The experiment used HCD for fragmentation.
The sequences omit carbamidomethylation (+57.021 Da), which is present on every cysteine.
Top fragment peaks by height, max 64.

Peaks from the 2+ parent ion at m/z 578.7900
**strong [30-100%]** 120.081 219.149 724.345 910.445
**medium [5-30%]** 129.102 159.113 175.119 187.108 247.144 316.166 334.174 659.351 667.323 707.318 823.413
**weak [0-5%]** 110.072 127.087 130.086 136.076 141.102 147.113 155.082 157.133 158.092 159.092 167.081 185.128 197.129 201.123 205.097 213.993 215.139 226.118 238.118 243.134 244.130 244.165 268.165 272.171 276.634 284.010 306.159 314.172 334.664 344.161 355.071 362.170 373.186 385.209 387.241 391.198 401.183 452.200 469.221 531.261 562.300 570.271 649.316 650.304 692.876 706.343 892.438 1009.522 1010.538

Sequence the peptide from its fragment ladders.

Precursor neutral mass is 1155.565 Da (m/z 578.7900, charge state 2+).

The y series is read from the C-terminus and starts from water plus a proton (19.018):
y1 175.119: +156.101 = R
y2 306.159: +131.040 = M
y3 469.221: +163.062 = Y
y4 570.271: +101.050 = T
y5 667.323: +97.052 = P
y6 724.345: +57.022 = G
y7 823.413: +99.068 = V
y8 910.445: +87.032 = S
y9 1009.522: +99.077 = V
What remains between the final y ion and the whole peptide (MH+)? 147.05 = F

Take a proton (1.007) as the start and read the b series from the N-terminus:
b2 247.144: +246.137 = a gap that could be F + V
b3 334.174: +87.030 = S

The sequence assigned to this spectrum is FVSVGPTYMR, and its computed mass is 1155.575 Da.

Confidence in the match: fairly high, 90%
Fragment ions: immonium F at 120.081, int. GP-CO at 127.087, immonium Y at 136.076, int. GP at 155.082, y1-NH3 at 158.092, int. VS-CO at 159.113, y1 at 175.119, int. VS at 187.108, a2 at 219.149, int. SVG-H2O at 226.118, int. SVG at 244.130, b2 at 247.144, y2 at 306.159, b3-H2O at 316.166, b3 at 334.174, int. PTY-H2O at 344.161, int. PTY at 362.170, y3-NH3 at 452.200, y3 at 469.221, y4 at 570.271, y5-H2O at 649.316, y5 at 667.323, y6-NH3 at 707.318, y6 at 724.345, y7 at 823.413, y8-H2O at 892.438, y8 at 910.445, y9 at 1009.522